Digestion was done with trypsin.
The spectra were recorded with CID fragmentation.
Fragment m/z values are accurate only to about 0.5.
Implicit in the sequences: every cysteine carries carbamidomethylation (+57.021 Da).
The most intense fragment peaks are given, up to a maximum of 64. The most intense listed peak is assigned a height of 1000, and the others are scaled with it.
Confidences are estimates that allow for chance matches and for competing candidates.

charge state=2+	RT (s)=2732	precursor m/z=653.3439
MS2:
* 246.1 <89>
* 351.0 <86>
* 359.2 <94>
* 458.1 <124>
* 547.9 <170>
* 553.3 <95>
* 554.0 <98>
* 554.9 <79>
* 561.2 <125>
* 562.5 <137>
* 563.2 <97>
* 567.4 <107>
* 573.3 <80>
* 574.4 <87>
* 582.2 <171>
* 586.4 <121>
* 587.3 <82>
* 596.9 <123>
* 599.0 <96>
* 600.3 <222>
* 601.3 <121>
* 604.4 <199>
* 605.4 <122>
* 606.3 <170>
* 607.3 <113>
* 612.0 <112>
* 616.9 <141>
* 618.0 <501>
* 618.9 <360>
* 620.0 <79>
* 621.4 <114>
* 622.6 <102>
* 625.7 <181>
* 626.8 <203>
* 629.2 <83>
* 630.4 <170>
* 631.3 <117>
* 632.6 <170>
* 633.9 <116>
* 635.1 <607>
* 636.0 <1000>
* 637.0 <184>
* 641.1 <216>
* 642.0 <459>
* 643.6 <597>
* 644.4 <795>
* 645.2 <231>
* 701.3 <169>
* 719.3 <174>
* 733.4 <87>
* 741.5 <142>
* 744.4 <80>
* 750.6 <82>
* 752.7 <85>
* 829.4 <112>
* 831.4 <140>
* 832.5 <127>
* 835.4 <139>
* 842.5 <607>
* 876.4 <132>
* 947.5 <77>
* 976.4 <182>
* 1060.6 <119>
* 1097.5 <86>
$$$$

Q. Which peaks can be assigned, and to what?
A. y_2 at 246.1 | y_3 at 359.2 | y_4 at 458.1 | y_9++ at 553.3 | y_5 at 573.3 | y_10++ at 596.9 | parent-H2O++ at 644.4 | y_6 at 701.3 | b_6 at 733.4 | y_7 at 829.4 | b_7-NH3 at 831.4 | b_8 at 947.5 | y_8 at 976.4 | b_9 at 1060.6

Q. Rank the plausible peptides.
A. LSEFQQDVIAR
Confidence: very high
Next best: none found

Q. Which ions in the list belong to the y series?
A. y2, y3, y4, y5, y6, y7, y8, y9 and y10.